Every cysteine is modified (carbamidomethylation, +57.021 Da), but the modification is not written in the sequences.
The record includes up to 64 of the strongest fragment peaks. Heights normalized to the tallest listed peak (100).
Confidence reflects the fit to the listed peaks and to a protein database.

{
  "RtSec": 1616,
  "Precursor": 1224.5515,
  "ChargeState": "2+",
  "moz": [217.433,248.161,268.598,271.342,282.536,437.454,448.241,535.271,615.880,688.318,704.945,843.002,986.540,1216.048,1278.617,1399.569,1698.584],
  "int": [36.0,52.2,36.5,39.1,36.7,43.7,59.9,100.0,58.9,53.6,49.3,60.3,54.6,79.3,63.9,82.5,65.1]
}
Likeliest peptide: SSQQEESKEHNDLCQLSAETK
Match confidence: 90%
Alternative assignments: -
Mass error: +0.6 ppm | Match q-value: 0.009 | Neutral mass: 2447.088 Da
Marked peaks: 248.161 y2, 448.241 y4, 535.271 y5, 1278.617 y11, 1399.569 b12, 1216.048 p-NH3++

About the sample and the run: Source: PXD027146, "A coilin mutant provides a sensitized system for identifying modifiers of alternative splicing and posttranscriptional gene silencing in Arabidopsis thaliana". The sample comes from Arabidopsis thaliana. Peptides were produced with trypsin as the protease. Instrument and fragmentation method: Q Exactive, HCD.